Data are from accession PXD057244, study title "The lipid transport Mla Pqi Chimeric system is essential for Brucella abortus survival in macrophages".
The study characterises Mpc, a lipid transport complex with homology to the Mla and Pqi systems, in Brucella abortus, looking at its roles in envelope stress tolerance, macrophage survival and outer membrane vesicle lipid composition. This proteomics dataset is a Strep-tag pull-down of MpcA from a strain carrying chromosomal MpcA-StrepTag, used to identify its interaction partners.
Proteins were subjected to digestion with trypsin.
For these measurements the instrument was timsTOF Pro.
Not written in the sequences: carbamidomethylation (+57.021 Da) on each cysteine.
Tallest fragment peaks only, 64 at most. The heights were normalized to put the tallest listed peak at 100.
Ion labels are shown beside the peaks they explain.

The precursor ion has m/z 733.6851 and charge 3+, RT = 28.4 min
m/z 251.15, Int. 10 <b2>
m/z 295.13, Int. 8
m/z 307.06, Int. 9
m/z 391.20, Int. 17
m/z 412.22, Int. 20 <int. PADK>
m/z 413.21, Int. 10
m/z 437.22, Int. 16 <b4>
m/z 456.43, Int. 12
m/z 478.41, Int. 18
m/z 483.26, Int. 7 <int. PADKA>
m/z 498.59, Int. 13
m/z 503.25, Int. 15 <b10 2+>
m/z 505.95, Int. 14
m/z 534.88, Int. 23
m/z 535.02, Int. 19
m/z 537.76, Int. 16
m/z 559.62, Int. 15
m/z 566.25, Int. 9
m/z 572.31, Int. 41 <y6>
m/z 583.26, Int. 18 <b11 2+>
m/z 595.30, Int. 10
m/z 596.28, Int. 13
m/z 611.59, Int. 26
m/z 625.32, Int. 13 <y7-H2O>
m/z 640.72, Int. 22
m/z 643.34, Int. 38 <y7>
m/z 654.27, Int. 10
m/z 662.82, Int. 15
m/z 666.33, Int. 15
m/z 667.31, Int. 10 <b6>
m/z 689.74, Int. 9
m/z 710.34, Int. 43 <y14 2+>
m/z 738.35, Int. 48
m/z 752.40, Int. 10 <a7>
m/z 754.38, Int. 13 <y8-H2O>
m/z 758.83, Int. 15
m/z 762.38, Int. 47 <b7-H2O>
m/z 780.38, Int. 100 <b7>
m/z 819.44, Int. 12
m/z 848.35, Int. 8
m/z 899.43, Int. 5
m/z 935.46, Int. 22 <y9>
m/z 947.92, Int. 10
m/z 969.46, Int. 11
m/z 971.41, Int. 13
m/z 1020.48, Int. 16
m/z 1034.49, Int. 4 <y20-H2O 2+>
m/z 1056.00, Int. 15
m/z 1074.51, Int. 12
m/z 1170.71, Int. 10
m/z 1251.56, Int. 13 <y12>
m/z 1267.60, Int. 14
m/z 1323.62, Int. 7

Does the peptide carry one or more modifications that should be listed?
None.

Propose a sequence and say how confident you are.
LHADETIPAGCVYEAPADKAA
Probability: 0.99
Other possibilities: none

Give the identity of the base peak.
m/z 780.38 is assigned as b7, that is, the first 7 residues (LHADETI), charge 1+.

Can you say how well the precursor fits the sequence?
The deviation from the calculated m/z of 733.6844 is +0.9 ppm.

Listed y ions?
y6, y7, y9, y12 and y14.